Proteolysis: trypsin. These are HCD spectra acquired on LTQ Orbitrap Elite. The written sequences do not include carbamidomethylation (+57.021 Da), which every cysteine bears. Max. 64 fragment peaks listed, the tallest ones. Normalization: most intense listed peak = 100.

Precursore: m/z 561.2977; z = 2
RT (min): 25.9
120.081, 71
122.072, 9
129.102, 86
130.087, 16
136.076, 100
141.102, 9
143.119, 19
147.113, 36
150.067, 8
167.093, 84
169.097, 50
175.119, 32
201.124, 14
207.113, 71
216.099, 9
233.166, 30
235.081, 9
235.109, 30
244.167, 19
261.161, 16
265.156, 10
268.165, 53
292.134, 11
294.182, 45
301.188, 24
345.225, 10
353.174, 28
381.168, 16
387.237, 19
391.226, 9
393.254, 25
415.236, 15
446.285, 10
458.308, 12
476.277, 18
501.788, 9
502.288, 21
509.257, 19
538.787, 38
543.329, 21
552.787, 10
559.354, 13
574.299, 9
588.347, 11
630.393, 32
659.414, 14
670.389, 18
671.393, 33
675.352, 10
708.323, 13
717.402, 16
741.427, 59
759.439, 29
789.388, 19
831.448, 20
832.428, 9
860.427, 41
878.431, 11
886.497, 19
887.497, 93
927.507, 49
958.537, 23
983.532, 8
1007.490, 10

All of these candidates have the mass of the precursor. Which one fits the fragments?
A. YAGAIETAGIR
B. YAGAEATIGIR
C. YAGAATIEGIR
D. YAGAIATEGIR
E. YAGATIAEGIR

Which one? B, YAGAEATIGIR.

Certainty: 0.90
Ions assigned: 136.076 [immonium Y] | 175.119 [y1] | 207.113 [a2] | 235.109 [b2] | 292.134 [b3] | 345.225 [y3] | 458.308 [y4] | 552.787 [precursor-NH3^2] | 559.354 [y5] | 630.393 [y6] | 741.427 [y7-H2O] | 759.439 [y7] | 887.497 [y9] | 958.537 [y10]